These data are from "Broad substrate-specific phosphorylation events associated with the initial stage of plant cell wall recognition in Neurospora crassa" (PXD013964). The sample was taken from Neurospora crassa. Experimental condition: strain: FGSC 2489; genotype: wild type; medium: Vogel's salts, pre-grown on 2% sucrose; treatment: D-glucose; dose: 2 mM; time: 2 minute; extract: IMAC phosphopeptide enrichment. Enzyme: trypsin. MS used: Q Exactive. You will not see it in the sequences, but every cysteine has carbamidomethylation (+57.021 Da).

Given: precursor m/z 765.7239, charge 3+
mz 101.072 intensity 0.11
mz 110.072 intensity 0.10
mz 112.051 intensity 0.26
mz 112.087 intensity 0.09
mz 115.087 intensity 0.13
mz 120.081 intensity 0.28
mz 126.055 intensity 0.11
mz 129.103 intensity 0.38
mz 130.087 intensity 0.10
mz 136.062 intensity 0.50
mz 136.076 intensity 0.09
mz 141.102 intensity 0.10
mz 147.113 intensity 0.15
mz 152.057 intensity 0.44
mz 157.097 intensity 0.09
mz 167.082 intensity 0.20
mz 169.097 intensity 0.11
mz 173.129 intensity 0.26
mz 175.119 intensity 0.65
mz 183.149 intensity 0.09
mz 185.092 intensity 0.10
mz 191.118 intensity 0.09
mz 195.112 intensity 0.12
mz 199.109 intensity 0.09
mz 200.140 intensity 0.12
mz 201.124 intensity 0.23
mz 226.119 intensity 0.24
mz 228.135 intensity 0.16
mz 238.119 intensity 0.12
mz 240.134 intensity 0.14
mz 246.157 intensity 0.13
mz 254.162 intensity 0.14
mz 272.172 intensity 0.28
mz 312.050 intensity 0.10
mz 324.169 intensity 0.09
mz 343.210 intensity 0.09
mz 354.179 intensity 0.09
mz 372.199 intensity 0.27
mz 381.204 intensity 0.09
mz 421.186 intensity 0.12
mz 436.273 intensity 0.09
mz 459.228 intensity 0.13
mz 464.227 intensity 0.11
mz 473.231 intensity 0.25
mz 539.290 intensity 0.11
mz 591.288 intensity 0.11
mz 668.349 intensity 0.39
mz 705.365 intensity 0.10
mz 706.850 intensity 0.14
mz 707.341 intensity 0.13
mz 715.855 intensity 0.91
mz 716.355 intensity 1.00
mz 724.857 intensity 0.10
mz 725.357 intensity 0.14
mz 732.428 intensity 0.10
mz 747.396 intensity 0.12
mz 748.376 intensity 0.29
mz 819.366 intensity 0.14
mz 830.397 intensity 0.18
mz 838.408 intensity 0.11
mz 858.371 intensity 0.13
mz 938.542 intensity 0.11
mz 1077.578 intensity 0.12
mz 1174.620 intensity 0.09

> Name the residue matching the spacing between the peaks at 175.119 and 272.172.
A difference of 97.053 is observed; it matches proline (P), residue mass 97.053.

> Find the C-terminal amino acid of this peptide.
Arginine [R].

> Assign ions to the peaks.
y1 +R at 175.119; y2 +P at 272.172; y3 +A at 343.210; y10 at 1077.578; y10(2+) at 539.290; y11 +P at 1174.620; b2 +RP at 254.162; b7 at 830.397; b8(2+) +P at 464.227; b13(2+) at 706.850; b4-H3PO4 at 436.273; immonium Q at 101.072; immonium R-NH3 at 112.087

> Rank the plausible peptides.
RPLS[+79.9663]PAQPPPPPPAPEKDAPR
Match confidence: secure
Also possible: -

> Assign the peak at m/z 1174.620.
For m/z 1174.620, the assignment is y11: the last 11 residues (PPPAPEKDAPR), charge 1+.

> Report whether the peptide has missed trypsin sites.
1 in total, after K17.

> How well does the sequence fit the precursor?
The computed m/z is 765.7264; the error is therefore -3.2 ppm.